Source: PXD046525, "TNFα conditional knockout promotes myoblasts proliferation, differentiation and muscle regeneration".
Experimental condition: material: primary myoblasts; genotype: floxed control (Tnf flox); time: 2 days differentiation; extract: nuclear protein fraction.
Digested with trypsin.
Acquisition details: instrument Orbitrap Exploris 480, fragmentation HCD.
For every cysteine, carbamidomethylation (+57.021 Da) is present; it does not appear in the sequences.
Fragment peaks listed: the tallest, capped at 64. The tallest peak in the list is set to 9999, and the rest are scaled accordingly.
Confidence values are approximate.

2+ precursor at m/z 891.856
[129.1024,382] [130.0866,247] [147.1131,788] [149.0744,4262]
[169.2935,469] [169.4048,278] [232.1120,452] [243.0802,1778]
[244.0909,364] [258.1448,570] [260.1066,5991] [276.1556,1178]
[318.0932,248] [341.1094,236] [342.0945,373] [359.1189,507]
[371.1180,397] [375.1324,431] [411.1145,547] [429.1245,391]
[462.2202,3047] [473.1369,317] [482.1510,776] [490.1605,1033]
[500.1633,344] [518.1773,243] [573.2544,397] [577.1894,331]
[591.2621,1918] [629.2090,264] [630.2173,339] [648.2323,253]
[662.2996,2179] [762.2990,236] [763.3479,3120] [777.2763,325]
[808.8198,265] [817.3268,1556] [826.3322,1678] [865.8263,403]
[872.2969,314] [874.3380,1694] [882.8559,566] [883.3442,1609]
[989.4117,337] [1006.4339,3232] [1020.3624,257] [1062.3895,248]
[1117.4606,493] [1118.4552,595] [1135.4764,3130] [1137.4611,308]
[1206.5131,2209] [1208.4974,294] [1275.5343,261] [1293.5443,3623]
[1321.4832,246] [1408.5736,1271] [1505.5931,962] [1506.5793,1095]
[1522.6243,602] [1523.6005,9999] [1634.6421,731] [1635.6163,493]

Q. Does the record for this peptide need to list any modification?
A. Yes, specifically deamidation on N3.

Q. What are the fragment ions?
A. [(147.1131, "y_1"), (276.1556, "y_2"), (462.2202, "y_4"), (591.2621, "y_5"), (662.2996, "y_6"), (763.3479, "y_7"), (1006.4339, "y_9"), (1135.4764, "y_10"), (1206.5131, "y_11"), (1293.5443, "y_12"), (1408.5736, "y_13"), (1523.6005, "y_14"), (762.2990, "y_14++"), (826.3322, "y_15++"), (260.1066, "b_2"), (375.1324, "b_3"), (490.1605, "b_4"), (577.1894, "b_5"), (648.2323, "b_6"), (777.2763, "b_7"), (1020.3624, "b_9"), (1321.4832, "b_12"), (129.1024, "y_1-H2O"), (130.0866, "y_1-NH3"), (258.1448, "y_2-H2O"), (573.2544, "y_5-H2O"), (989.4117, "y_9-NH3"), (1117.4606, "y_10-H2O"), (1118.4552, "y_10-NH3"), (1275.5343, "y_12-H2O"), (1505.5931, "y_14-H2O"), (1506.5793, "y_14-NH3"), (1634.6421, "y_15-NH3"), (817.3268, "y_15-H2O++"), (243.0802, "b_2-NH3"), (473.1369, "b_4-NH3"), (630.2173, "b_6-H2O"), (232.1120, "a_2"), (882.8559, "p-H2O++"), (883.3442, "p-NH3++"), (244.0909, "int QN[Deamidated]"), (318.0932, "int N[Deamidated]DS"), (359.1189, "int QN[Deamidated]D")]

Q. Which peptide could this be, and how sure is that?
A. MQN[Deamidated]DSAENETAEGEEK, confident

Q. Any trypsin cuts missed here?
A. There are none.

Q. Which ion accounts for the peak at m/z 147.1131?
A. The peak at m/z 147.1131 is y_1: the last residue (K), charge 1+.

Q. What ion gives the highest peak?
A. m/z 1523.6005 represents y_14, namely the last 14 residues (NDSAENETAEGEEK), charge 1+.

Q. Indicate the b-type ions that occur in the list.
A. b2, b3, b4, b5, b6, b7, b9 and b12.